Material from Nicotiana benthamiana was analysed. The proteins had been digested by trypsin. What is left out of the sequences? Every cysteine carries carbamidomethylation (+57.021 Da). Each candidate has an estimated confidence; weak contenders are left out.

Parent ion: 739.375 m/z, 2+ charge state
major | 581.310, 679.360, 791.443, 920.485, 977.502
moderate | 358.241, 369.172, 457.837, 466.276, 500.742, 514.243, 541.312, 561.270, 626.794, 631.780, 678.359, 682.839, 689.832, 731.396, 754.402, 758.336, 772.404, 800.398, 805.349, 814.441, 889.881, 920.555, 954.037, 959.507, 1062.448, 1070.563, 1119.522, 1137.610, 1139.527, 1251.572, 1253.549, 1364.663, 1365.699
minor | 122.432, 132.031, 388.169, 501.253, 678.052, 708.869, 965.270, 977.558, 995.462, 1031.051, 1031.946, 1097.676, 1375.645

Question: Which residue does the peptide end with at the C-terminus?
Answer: R = arginine.

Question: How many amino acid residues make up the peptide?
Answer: Number of residues: 12.

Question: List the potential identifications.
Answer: IINCGELPDYKR [99%]

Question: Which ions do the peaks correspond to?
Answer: 466.28 [y3+] | 581.31 [y4+] | 678.36 [y5+] | 791.44 [y6+] | 920.49 [y7+] | 977.50 [y8+] | 1251.57 [y10+] | 1364.66 [y11+] | 682.84 [y11++] | 501.25 [b4+] | 800.40 [b7+] | 959.51 [y8-H2O+] | 1119.52 [y9-H2O+] | 995.46 [b9-NH3+] | 772.40 [a7+]

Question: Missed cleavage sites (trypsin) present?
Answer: 1; cleavage was missed after K11.

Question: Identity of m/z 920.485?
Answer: Identity of m/z 920.485: y7+ - the last 7 residues (ELPDYKR), charge 1+.

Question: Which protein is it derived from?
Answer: peptidylprolyl isomerase (LOC104232120, A0A1U7WUE8, Nicotiana sylvestris), residues 168 to 179 (other genes whose proteins hold it: 3).